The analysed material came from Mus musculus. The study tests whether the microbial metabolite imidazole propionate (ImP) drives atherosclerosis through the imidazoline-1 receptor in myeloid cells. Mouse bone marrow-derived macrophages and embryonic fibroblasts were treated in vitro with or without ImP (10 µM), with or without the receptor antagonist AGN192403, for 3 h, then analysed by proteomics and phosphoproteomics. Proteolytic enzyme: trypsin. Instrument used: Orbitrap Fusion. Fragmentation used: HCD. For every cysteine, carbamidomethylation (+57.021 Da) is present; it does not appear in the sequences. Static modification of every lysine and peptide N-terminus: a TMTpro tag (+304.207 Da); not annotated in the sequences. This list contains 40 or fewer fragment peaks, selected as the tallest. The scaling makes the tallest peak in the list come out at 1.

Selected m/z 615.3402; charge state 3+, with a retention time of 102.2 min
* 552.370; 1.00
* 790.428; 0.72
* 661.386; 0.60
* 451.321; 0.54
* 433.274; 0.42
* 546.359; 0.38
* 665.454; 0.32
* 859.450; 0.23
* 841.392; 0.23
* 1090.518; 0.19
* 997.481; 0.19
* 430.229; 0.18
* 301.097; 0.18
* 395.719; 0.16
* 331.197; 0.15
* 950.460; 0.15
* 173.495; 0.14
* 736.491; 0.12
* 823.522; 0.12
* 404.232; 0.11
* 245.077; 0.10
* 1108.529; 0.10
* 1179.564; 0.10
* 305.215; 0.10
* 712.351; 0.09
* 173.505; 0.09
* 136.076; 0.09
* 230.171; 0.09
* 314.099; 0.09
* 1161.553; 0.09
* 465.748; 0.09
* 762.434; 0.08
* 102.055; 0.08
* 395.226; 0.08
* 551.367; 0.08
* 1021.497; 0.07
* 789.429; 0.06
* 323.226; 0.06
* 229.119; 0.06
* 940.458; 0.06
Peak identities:
451.321: y1+ +K
552.370: y2+ +T
665.454: y3+ +I
736.491: y4+ +A
823.522: y5+ +S
433.274: b1+ +Q
546.359: b2+ +L
661.386: b3+ +D
790.428: b4+ +E
950.460: b5+ +C
1021.497: b6+ +A
1108.529: b7+ +S
1179.564: b8+ +A
1090.518: b7-H2O+
1161.553: b8-H2O+
762.434: a4+
229.119: int. LD
245.077: int. DE
102.055: immonium E
305.215: cleaved tag
Leading candidate: QLDECASAITK - 0.99
Mods: only the fixed ones
Formula: C66[13C]14H136N16[15N]4O26S
Theoretical neutral mass: 1843.0006 Da
Error: -1.0 ppm
Share of listed intensity explained: 69%
Cleavages seen: 10 of 10
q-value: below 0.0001
Species: Mus musculus
Precursor neutral mass: 1842.999 Da
Residues the ladder does not order: none